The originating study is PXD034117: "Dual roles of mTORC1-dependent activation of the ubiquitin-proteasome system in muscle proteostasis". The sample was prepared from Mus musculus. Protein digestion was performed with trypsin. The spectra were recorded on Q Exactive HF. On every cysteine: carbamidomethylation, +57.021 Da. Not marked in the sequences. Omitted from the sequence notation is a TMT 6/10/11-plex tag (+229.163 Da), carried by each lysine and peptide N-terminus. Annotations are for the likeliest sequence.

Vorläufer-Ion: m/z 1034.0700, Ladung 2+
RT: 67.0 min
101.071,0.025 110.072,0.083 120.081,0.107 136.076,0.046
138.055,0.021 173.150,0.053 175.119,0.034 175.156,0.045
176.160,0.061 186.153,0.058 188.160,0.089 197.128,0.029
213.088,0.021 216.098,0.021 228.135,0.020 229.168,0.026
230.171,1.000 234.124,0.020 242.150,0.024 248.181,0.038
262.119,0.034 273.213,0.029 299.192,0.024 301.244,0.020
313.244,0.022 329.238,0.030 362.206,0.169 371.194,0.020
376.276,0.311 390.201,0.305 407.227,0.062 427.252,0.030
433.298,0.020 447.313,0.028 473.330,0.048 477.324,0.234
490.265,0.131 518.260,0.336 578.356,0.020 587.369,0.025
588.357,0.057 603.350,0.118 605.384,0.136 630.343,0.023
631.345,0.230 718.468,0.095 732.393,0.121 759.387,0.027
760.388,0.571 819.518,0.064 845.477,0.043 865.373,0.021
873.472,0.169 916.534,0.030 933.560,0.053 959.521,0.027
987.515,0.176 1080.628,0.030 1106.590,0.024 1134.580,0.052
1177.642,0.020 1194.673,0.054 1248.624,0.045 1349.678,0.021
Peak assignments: [(376.276, "y1 +K"), (477.324, "y2 +T"), (605.384, "y3 +Q"), (718.468, "y4 +L"), (819.518, "y5 +T"), (933.560, "y6 +N"), (1080.628, "y7 +F"), (1194.673, "y8 +N"), (390.201, "b1 +C"), (518.260, "b2 +Q"), (631.345, "b3 +L"), (760.388, "b4 +E"), (873.472, "b5 +I"), (987.515, "b6 +N"), (1134.580, "b7 +F"), (1248.624, "b8 +N"), (1349.678, "b9 +T"), (587.369, "y3-H2O"), (588.357, "y3-NH3"), (916.534, "y6-NH3"), (1177.642, "y8-NH3"), (362.206, "a1"), (490.265, "a2"), (603.350, "a3"), (732.393, "a4"), (845.477, "a5"), (959.521, "a6"), (1106.590, "a7"), (216.098, "internal NT"), (228.135, "internal IN"), (234.124, "internal NF-CO"), (242.150, "internal QL"), (262.119, "internal NF"), (371.194, "internal QLE"), (101.071, "imm(Q)"), (120.081, "imm(F)"), (230.171, "tag ion")]
Candidate sequences: {"CQLEINFNTLQTK": "confident, 99%"}
Modified residues: only the fixed ones
Elemental formula: C85[13C]8H153N21[15N]2O27S
Error: +0.9 ppm
Intensity explained: 83%
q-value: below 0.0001
Residues the ladder does not order: none